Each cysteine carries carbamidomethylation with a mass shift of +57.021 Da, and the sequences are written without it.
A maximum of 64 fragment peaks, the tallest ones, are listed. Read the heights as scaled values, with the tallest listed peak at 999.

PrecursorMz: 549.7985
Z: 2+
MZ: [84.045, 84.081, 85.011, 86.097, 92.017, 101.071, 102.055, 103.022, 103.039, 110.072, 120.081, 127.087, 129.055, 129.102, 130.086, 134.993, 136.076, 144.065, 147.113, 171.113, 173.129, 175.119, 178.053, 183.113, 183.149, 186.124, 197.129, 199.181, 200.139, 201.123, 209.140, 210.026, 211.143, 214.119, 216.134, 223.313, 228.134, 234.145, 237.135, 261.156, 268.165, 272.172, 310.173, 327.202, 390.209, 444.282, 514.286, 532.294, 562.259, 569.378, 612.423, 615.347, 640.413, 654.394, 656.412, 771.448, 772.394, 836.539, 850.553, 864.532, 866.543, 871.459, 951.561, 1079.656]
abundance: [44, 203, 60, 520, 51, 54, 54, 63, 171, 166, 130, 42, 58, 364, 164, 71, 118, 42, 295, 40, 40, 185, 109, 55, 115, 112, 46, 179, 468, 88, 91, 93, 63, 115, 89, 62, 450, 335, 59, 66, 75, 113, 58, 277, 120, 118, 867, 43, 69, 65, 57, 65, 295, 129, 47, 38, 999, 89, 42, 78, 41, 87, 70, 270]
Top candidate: NLVPLGDSQR (very strong, 99%)
Modifications: none
Elemental formula: C46H79N15O16
Matched intensity: 35%
Bonds covered: 5 of 9
Protein: Meiotic sister-chromatid recombination protein 3 (MSC3, Q05812)
Residues: 195-204
Organism: Saccharomyces cerevisiae
Order not shown by the fragments: N1-L2, P4-L5, G6-D7, S8-Q9
Identified fragments:
ion	m/z
y7	772.394
L/I immonium	86.097
a2	200.139
b2	228.134
b3	327.202
y1	175.119
y3	390.209
y8	871.459
internal PLG	268.165
y5	562.259
b3-NH3	310.173
Q immonium	101.071
Q-NH3 immonium	84.045

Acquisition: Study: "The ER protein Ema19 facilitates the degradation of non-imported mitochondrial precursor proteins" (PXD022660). The study covers Chlamydomonas reinhardtii and Saccharomyces cerevisiae. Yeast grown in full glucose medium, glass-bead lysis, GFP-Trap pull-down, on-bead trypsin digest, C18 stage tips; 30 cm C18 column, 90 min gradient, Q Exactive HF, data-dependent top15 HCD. Sample conditions: material: cell lysate; medium: full medium with 2% glucose; extract: GFP-Trap co-immunoprecipitation, on-bead tryptic digest. The enzyme used for digestion was trypsin. Source instrument: Q Exactive HF. These are deconvoluted peaks, so an ion of higher charge, the precursor included, can appear at its 1+ m/z.